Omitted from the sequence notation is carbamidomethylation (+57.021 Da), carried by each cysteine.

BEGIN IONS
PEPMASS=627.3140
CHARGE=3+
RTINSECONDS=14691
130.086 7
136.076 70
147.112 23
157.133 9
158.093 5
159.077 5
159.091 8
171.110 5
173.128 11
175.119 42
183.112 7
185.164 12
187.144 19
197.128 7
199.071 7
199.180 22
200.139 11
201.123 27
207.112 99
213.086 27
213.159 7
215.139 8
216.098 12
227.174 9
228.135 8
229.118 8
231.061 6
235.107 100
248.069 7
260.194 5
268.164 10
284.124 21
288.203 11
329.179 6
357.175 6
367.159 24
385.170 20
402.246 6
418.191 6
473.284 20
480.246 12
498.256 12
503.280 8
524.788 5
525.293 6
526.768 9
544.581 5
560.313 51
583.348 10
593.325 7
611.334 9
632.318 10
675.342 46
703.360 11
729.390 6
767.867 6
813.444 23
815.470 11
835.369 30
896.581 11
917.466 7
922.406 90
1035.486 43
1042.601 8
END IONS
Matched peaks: y1 175.119, y2 288.203, y3 402.246, y4 473.284, y5 560.313, y6 675.342, y7 835.369, y7++ 418.191, y8 922.406, y9 1035.486, b2 235.107, y1-NH3 158.093, a2 207.112, SA internal 159.077, LS-CO internal 173.128, LS-H2O internal 183.112, TL-CO internal 187.144, TL-H2O internal 197.128, LL-CO internal 199.180, NI-CO internal 200.139, LS internal 201.123, PD internal 213.086, TL internal 215.139, LL internal 227.174, NI internal 228.135, SC internal 248.069, PDA internal 284.124, PDAT internal 385.170, PDATL internal 498.256, Imm-Y 136.076
Assignment: AYIPDATLLSCDSANIR (high, 99%)
Formula: C80H130N22O28S; Backbone bonds with an ion: 10 of 16; Measured neutral mass: 1878.920 Da; Residues the ladder does not order: A1-Y2, I3-L8

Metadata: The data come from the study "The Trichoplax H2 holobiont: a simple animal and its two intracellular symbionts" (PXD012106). Biological source: Trichoplax sp. H2. Sample details: material: whole animals. Protease: trypsin. Precursors were fragmented using HCD; instrument: Q Exactive.